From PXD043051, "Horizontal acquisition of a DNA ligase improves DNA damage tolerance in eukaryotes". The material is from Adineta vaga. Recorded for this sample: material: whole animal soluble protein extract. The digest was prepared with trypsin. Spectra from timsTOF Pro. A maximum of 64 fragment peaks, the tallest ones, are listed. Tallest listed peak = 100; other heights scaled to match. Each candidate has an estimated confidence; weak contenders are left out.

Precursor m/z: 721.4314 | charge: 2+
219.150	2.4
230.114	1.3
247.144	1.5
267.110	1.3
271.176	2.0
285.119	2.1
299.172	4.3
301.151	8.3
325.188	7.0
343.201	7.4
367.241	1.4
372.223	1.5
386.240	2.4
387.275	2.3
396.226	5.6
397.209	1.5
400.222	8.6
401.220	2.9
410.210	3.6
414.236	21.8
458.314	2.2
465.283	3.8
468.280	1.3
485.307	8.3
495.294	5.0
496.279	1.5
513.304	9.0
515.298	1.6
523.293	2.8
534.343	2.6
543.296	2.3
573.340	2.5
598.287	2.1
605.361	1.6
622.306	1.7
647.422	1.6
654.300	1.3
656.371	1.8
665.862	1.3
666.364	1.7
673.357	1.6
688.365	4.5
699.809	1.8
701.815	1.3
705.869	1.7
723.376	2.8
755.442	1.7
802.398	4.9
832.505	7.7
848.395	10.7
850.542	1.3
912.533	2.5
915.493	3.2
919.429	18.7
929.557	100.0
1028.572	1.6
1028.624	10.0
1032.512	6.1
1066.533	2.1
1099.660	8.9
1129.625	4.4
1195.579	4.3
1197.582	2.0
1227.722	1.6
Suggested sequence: LTQAVPGQLFIVR
Probability: 0.65
Lower-ranked matches: ITQAVPGQLFIVR [0.35]
The sequence fits with Ile and with Leu.
Interpreted peaks (top candidate): 387.275 y3 +IVR, 534.343 y4 +F, 647.422 y5 +L, 832.505 y7 +GQ, 929.557 y8 +P, 465.283 y8²⁺, 1028.624 y9 +V, 1099.660 y10 +A, 1227.722 y11 +Q, 343.201 b3 +LTQ, 414.236 b4 +A, 513.304 b5 +V, 912.533 y8-NH3, 656.371 y12-NH3²⁺, 325.188 b3-H2O, 396.226 b4-H2O, 397.209 b4-NH3, 495.294 b5-H2O, 496.279 b5-NH3, 386.240 a4, 485.307 a5, 230.114 internal-TQ, 299.172 internal-QAV, 301.151 internal-TQA, 400.222 internal-TQAV, 543.296 internal-PGQLF